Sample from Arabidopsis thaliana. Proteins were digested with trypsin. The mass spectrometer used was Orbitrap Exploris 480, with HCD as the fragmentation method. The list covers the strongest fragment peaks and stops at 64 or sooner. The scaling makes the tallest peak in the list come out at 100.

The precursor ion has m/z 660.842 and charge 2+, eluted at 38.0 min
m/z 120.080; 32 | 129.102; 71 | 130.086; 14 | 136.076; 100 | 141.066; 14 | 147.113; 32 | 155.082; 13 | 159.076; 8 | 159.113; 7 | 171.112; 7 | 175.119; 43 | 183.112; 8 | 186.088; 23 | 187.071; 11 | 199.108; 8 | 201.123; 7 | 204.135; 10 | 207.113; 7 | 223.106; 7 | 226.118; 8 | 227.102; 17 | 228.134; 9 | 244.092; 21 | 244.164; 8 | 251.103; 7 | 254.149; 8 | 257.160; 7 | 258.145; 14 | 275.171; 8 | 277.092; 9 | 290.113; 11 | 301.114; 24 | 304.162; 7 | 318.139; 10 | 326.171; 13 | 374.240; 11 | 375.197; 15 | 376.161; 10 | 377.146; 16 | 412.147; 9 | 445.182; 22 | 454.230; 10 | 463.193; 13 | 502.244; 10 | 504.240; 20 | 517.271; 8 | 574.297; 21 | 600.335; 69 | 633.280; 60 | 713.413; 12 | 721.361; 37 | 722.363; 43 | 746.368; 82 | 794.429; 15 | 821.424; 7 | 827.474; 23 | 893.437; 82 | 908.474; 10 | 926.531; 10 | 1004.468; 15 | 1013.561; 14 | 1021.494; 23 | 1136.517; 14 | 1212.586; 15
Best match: GSYSVNIPEVQK
Confidence: 99%
PTMs: none
Molecular formula: C58H93N15O20
Bond coverage: 7 of 11
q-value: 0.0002
Precursor neutral mass: 1319.669 Da
Explained peaks:
129.102  y1-H2O
130.086  y1-NH3
136.076  imm. Y
147.113  y1
257.160  y2-H2O
258.145  y2-NH3
275.171  y2
290.113  b3-H2O
326.171  int PEV
374.240  y3
377.146  b4-H2O
454.230  int NIPE
600.335  y5
713.413  y6
926.531  y8
1013.561  y9
Probable second peptide in the scan: GGADQFIEEAER (2+, m/z 661.30): y1 175.119, b3 186.088, b4 301.114, y2 304.162, y3 375.197, y4 504.240, y5 633.280, y6 746.368, y7 893.437, y8 1021.494, y9 1136.517